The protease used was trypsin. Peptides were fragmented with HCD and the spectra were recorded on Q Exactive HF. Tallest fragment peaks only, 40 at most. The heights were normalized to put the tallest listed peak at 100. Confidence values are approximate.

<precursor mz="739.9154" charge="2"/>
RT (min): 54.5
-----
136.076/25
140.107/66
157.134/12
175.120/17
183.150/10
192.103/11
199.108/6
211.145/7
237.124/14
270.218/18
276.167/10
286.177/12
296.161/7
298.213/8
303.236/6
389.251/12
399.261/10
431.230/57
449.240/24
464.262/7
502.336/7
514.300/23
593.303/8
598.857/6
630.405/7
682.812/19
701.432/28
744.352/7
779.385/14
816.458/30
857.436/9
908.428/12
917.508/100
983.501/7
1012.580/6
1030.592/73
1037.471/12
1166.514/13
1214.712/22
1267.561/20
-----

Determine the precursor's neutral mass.
The neutral mass is 1477.816 Da, from (m/z − 1.00728) × 2.

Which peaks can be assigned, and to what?
175.120 is y1 +R, 276.167 is y2 +T, 389.251 is y3 +L, 502.336 is y4 +I, 701.432 is y6 +AQ, 816.458 is y7 +D, 917.508 is y8 +T, 1030.592 is y9 +L, 1214.712 is y10 +K[Propionyl], 449.240 is b3 +YTK[Propionyl], 1012.580 is y9-H2O, 598.857 is y10-H2O 2+, 431.230 is b3-H2O, 237.124 is a2, 270.218 is internal K[Propionyl]L-CO, 286.177 is internal TK[Propionyl], 298.213 is internal K[Propionyl]L, 399.261 is internal TK[Propionyl]L, 136.076 is Y immonium

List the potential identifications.
YTK[Propionyl]LTDAQILTR
Assignment confidence: fairly confident, 90%

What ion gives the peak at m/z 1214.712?
The peak at m/z 1214.712 comes from y10, that is, the last 10 residues (KLTDAQILTR), charge 1+.